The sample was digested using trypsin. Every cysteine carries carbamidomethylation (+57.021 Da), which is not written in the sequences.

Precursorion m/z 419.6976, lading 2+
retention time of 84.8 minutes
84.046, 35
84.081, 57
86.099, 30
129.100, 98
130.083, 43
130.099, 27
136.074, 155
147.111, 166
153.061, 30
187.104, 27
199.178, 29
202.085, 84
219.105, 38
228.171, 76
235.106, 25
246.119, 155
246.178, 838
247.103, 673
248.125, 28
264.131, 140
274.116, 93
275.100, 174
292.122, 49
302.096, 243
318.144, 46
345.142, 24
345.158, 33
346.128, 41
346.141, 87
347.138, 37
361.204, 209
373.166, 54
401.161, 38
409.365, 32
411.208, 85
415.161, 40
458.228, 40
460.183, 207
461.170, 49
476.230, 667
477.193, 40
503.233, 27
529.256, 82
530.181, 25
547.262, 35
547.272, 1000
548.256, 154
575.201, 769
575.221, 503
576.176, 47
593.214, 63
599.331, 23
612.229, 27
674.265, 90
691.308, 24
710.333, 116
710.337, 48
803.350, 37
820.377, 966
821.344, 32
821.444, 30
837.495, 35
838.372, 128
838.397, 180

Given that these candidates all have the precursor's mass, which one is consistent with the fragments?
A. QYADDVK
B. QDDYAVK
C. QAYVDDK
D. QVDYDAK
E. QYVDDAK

(A)

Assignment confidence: 0.99
Ions assigned: y5+ at 547.27 | y2+ at 246.18 | b5-H2O+ at 575.20 | y4+ at 476.23 | ADD internal at 302.10 | y3+ at 361.20 | b4-H2O+ at 460.18 | b2-NH3+ at 275.10 | y1+ at 147.11 | Y immonium at 136.07 | a2+ at 264.13 | y1-H2O+ at 129.10 | b2-H2O+ at 274.12 | b6-H2O+ at 674.27 | b3-NH3+ at 346.14 | y5-H2O+ at 529.26 | b5+ at 593.21 | K-NH3 immonium at 84.08 | b4-NH3+ at 461.17 | b2+ at 292.12 | y6+ at 710.34 | b5-NH3+ at 576.18 | y1-NH3+ at 130.08 | y4-H2O+ at 458.23 | ADDV internal at 401.16 | b3-H2O+ at 345.16 | YA internal at 235.11